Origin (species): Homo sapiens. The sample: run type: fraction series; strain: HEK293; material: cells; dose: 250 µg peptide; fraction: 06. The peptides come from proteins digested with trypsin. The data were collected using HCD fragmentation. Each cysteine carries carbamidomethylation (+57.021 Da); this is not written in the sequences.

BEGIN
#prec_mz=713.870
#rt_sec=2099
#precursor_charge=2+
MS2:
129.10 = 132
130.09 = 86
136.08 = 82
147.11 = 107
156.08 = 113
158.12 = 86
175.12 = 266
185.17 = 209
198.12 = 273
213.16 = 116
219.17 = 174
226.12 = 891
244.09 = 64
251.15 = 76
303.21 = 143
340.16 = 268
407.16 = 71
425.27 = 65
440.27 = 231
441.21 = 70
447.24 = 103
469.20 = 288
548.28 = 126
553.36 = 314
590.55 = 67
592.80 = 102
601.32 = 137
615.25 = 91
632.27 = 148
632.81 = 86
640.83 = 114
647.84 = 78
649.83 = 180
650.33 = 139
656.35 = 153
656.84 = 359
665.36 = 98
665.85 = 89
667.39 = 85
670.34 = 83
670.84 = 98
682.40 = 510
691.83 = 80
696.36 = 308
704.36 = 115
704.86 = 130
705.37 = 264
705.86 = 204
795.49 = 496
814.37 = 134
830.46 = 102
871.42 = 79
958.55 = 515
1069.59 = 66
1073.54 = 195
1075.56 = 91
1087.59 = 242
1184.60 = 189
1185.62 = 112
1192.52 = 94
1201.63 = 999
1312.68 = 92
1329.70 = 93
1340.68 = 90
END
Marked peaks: y1 +K 147.11 | y2 +R 303.21 | y3 +H 440.27 | y4 +L 553.36 | y5 +E 682.40 | y6 +I 795.49 | y7 +Y 958.55 | y8 +E 1087.59 | y9 +N 1201.63 | y9++ 601.32 | y10 +Q 1329.70 | b2 +PQ 226.12 | b3 +N 340.16 | b4 +E 469.20 | b5 +Y 632.27 | b10++ 640.83 | y1-H2O 129.10 | y1-NH3 130.09 | y8-H2O 1069.59 | y9-NH3 1184.60 | y10-NH3++ 656.84 | a2 198.12 | a4 441.21 | precursor-NH3++ 705.37 | internal NE 244.09 | internal LH 251.15 | internal NEY 407.16 | Y immonium 136.08
Likeliest peptide: PQNEYIELHRK - probable, 90%
Mods: none | Molecular formula: C63H99N19O19 | Calculated mass: 1425.7365 Da | Intensity explained: 62% | Bonds covered: 10 of 10 | Observed mass: 1425.725 Da | Stretches of unproven order: none